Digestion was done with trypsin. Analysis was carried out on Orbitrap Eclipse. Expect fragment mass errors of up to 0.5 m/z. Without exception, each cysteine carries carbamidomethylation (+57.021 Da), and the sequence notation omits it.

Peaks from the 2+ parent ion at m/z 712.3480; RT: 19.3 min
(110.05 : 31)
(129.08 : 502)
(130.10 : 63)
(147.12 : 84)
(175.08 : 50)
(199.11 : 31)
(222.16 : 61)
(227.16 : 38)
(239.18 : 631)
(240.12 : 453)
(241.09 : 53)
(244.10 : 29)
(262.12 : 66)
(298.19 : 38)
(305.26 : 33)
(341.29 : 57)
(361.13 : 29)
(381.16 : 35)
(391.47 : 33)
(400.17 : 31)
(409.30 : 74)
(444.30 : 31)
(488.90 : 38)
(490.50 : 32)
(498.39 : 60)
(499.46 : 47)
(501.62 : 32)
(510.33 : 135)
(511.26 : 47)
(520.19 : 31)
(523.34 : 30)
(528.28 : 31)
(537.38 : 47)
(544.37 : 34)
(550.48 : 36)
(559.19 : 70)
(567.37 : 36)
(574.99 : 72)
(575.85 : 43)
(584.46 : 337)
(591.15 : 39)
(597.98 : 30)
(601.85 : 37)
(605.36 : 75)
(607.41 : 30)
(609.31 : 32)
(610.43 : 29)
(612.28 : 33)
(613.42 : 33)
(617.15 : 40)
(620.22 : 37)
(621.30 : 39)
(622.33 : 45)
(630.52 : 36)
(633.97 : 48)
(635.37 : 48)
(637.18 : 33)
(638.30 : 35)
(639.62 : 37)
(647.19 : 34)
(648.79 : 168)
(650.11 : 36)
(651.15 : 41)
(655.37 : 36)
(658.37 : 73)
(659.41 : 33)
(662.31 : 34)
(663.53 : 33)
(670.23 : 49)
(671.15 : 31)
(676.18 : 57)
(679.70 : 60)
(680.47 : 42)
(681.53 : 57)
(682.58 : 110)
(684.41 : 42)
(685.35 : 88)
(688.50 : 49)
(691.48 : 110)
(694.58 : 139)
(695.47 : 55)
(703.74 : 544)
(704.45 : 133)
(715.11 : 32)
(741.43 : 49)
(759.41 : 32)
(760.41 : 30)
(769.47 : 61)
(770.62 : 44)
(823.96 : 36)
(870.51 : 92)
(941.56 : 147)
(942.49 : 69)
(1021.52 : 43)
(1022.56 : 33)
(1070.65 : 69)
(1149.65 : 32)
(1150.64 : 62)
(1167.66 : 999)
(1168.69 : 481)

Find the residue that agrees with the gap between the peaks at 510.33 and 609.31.
The separation is 98.98, consistent with valine (V) at residue mass 99.07.

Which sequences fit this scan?
1) QKPEATCVTFDK, secure

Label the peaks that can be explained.
  147.12 y1
  239.18 b2-H2O
  409.30 y3
  510.33 y4
  511.26 y4 isotope
  537.38 b5-NH3
  584.46 y10++
  609.31 y5
  648.79 y11++
  655.37 b6
  703.74 precursor-H2O++
  769.47 y6
  870.51 y7
  941.56 y8
  942.49 y8 isotope
  1070.65 y9
  1149.65 y10-H2O
  1150.64 y10-NH3
  1167.66 y10
  1168.69 y10 isotope

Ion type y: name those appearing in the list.
y1, y3, y4, y5, y6, y7, y8, y9, y10 and y11.